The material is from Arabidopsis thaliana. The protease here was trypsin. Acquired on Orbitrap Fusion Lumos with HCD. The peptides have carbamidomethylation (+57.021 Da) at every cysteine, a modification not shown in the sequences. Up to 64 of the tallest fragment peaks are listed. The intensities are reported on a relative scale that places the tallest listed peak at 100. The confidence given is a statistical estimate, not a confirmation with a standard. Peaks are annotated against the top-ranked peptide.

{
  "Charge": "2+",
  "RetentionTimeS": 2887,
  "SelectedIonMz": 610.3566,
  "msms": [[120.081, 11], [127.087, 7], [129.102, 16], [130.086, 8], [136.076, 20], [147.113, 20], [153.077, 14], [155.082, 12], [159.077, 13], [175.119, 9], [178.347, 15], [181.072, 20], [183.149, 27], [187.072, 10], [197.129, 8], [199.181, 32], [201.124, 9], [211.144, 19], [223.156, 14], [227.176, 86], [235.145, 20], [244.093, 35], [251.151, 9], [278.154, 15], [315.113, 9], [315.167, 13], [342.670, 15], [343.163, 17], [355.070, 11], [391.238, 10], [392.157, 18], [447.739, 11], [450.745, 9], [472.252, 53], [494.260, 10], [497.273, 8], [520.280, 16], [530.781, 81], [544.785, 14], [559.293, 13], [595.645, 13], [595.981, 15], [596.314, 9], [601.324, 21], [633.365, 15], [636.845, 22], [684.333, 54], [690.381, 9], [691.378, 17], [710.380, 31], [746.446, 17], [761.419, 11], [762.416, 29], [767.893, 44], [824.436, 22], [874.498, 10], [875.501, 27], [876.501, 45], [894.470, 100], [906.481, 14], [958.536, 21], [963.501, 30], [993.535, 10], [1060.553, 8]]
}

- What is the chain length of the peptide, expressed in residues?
  Number of residues: 11.

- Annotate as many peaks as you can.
  894.470 (y8) | 227.176 (b2) | 684.333 (y6) | 472.252 (y4) | 199.181 (a2) | 342.670 (y6²⁺) | 447.739 (y8²⁺) | 993.535 (y9) | 175.119 (y1) | 497.273 (y9²⁺)

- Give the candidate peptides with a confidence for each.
  #1 ILVPLPDPEAR (confidence 0.99)
Probable co-eluting peptide: TGPGCLIELMK (2+, m/z 609.82): 147.113 (y1) | 159.077 (b2) | 278.154 (y2) | 391.238 (y3) | 520.280 (y4) | 633.365 (y5) | 746.446 (y6) | 906.481 (y7) | 963.501 (y8) | 1060.553 (y9)